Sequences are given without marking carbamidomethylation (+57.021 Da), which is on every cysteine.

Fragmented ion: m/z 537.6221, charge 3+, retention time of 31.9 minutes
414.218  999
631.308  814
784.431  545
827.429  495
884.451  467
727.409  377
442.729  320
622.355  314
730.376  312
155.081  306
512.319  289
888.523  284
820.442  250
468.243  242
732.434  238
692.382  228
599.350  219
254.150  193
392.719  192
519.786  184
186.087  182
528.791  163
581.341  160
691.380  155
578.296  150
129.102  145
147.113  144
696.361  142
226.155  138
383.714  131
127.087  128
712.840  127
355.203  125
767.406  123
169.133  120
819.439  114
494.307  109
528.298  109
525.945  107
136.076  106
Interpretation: ERILSQGPVYSSFK
Reliability: 99%
Monoisotopic mass: 1609.8464 Da
Precursor error: -1.2 ppm
Intensity explained: 72%
Backbone bonds with an ion: 8 of 13
Neutral mass: 1609.844 Da
Residues the ladder does not order: E1-L4, S11-F13
Explained peaks: 147.11 [y1] | 468.24 [y4] | 631.31 [y5] | 730.38 [y6] | 827.43 [y7] | 414.22 [y7++] | 884.45 [y8] | 442.73 [y8++] | 512.32 [b4] | 599.35 [b5] | 727.41 [b6] | 784.43 [b7] | 392.72 [b7++] | 129.10 [y1-H2O] | 494.31 [b4-H2O] | 581.34 [b5-H2O] | 355.20 [b6-H2O++] | 767.41 [b7-NH3] | 383.71 [b7-H2O++] | 127.09 [internal GP-CO] | 155.08 [internal GP] | 186.09 [internal QG] | 254.15 [internal GPV] | 136.08 [immonium Y]

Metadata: Recorded for this sample: run type: standard. Precursors were fragmented using HCD. Sample: chemically synthesised peptides.